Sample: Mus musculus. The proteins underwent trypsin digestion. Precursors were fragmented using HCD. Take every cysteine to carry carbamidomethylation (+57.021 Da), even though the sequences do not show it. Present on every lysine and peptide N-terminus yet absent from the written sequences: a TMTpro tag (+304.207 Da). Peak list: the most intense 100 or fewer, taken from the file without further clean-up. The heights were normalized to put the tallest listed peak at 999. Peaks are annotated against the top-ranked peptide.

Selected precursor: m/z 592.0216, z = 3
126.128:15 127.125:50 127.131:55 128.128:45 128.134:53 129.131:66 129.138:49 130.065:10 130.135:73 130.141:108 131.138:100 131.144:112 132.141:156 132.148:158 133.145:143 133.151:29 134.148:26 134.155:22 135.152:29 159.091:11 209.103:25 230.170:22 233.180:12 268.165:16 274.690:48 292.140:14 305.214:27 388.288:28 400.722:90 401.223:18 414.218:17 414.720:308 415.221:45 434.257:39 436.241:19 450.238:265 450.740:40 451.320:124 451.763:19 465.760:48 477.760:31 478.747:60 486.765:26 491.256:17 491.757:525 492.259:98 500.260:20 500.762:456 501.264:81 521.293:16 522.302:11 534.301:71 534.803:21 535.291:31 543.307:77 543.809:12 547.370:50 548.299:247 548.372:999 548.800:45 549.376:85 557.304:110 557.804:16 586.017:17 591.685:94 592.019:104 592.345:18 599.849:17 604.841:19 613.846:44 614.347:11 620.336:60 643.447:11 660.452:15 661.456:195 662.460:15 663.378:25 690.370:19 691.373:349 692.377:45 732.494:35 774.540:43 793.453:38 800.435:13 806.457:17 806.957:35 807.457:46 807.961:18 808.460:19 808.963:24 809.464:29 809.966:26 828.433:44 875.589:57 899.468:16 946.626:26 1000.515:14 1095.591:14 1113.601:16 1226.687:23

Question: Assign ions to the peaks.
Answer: 451.320 [y1 +K], 548.372 [y2 +P], 274.690 [y2^2], 661.456 [y3 +I], 774.540 [y4 +I], 875.589 [y5 +T], 946.626 [y6 +A], 434.257 [b1 +E], 620.336 [b2 +W], 691.373 [b3 +A], 828.433 [b4 +H], 414.720 [b4^2], 899.468 [b5 +A], 450.238 [b5^2], 1000.515 [b6 +T], 500.762 [b6^2], 1113.601 [b7 +I], 557.304 [b7^2], 1226.687 [b8 +I], 613.846 [b8^2], 643.447 [y3-H2O], 491.757 [b6-H2O^2], 1095.591 [b7-H2O], 548.299 [b7-H2O^2], 604.841 [b8-H2O^2], 663.378 [a3], 800.435 [a4], 586.017 [precursor-H2O^3], 592.019 [precursor^3], 209.103 [int AH], 159.091 [imm(W)], 305.214 [tag ion], 126.128 [reporter], 127.125 [reporter], 127.131 [reporter], 128.128 [reporter], 128.134 [reporter], 129.131 [reporter], 129.138 [reporter], 130.135 [reporter], 130.141 [reporter], 131.138 [reporter], 131.144 [reporter], 132.141 [reporter], 132.148 [reporter], 133.145 [reporter], 133.151 [reporter], 134.148 [reporter], 134.155 [reporter], 135.152 [reporter], 415.221 [b4^2 13C], 450.740 [b5^2 13C], 492.259 [b6-H2O^2 13C], 501.264 [b6^2 13C], 548.800 [b7-H2O^2 13C], 549.376 [y2 13C], 557.804 [b7^2 13C], 614.347 [b8^2 13C], 662.460 [y3 13C], 692.377 [b3 13C]

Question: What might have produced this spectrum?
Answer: {"EWAHATIIPK": "99%"}